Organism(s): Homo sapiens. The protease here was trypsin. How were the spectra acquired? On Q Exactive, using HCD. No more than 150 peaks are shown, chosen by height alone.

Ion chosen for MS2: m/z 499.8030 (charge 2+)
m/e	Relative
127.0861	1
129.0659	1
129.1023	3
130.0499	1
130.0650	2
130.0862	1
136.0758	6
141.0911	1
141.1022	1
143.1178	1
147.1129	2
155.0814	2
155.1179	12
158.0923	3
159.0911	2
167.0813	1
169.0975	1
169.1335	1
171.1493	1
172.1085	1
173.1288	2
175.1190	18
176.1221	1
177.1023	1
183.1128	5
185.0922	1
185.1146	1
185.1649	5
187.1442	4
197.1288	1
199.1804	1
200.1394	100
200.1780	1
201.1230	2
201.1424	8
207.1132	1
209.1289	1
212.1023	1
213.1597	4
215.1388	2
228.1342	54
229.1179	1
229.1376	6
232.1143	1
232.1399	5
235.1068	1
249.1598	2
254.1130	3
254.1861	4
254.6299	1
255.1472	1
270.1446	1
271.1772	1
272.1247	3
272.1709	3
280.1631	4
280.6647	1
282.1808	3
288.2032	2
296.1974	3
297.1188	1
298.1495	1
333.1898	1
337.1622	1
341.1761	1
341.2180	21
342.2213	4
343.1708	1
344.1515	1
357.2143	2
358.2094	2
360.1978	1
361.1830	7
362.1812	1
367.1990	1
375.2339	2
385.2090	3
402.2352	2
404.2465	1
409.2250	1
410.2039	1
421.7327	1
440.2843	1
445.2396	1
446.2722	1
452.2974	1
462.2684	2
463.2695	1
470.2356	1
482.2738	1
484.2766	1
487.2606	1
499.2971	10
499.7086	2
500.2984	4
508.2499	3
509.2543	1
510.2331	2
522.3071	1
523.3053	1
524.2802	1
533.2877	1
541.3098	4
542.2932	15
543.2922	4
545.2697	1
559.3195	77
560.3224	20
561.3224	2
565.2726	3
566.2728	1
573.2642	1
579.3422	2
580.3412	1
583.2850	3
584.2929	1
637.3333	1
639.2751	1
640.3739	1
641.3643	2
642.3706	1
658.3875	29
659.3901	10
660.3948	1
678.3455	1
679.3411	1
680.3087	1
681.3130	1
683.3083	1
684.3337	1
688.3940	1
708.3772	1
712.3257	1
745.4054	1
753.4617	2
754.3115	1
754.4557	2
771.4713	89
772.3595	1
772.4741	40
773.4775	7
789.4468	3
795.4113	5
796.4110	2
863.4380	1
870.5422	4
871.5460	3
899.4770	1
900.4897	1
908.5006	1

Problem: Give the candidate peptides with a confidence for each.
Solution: [+57.0215]-AVLVPSSLR 85%

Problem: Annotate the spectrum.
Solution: y1 (175.12), y2 (288.20), y3 (375.23), y4 (462.27), y5 (559.32), y5²⁺ (280.16), y6 (658.39), y7 (771.47), y8 (870.54), b1 (129.07), b2 (228.13), b3 (341.22), b4 (440.28), y1-NH3 (158.09), y2-NH3 (271.18), y3-NH3 (358.21), y4-NH3 (445.24), y5-H2O (541.31), y5-NH3 (542.29), y6-H2O (640.37), y6-NH3 (641.36), y7-H2O (753.46), a2 (200.14), int. PS-H2O (167.08), int. VP-CO (169.13), int. SL-CO (173.13), int. SL-H2O (183.11), int. PS (185.09), int. VL-CO (185.16), int. VP (197.13), int. SL (201.12), int. VL (213.16), int. PSS-H2O (254.11), int. PSS (272.12), int. PSSL (385.21), y1+i (176.12), a2+i (201.14), b2+i (229.14), y5²⁺+i (280.66), b3+i (342.22), y4+i (463.27), y5-NH3+i (543.29), y5+i (560.32), y5+2i (561.32), y6-NH3+i (642.37), y6+i (659.39), y6+2i (660.39), y7+i (772.47), y7+2i (773.48), y8+i (871.55)

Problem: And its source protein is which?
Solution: Ceramide kinase (CERK, Q8TCT0), residues 224 to 232.

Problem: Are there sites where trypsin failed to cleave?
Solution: No, none.

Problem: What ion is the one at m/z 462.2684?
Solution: m/z 462.2684 is identified as y4, representing the last 4 residues (SSLR), charge 1+.

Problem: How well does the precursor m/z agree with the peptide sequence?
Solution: The error is -0.6 ppm relative to the theoretical m/z of 499.8033.